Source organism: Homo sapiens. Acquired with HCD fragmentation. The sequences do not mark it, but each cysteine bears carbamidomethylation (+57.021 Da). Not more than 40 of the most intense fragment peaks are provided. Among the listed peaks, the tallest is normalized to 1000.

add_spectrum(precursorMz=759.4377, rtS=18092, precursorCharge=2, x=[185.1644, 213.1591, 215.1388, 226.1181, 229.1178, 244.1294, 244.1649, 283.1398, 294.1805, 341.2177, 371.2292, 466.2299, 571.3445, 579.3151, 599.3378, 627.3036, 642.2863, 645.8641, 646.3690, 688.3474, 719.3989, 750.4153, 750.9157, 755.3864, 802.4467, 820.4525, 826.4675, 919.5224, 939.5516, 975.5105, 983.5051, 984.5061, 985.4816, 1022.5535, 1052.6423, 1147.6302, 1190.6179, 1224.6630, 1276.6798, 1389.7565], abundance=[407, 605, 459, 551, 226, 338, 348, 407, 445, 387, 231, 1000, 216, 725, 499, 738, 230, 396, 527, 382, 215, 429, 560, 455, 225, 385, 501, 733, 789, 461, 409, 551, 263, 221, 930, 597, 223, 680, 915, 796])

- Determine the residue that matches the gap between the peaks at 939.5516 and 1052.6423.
  That is a gap of 113.0907, so it matches leucine or isoleucine (L/I) (residue mass 113.0841).

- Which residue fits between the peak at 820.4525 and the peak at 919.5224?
  The two peaks differ by 99.0699; this matches valine (V), residue mass 99.0684.

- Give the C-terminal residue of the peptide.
  F, that is, phenylalanine.

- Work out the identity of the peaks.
  m/z 229.1178: internal EV
m/z 244.1294: internal DK
m/z 294.1805: y2
m/z 341.2177: internal VQI
m/z 371.2292: b3
m/z 466.2299: y4
m/z 571.3445: a5
m/z 579.3151: y5
m/z 599.3378: b5
m/z 750.4153: parent-H2O++
m/z 750.9157: parent-NH3++
m/z 802.4467: y7-H2O
m/z 820.4525: y7
m/z 826.4675: b7
m/z 919.5224: y8
m/z 939.5516: b8
m/z 1052.6423: b9
m/z 1147.6302: y10
m/z 1276.6798: y11
m/z 1389.7565: y12

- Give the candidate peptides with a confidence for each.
  1. KLEEVVQILGDKF: 0.99

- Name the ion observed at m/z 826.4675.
  m/z 826.4675: b7, the first 7 residues (KLEEVVQ), charge 1+.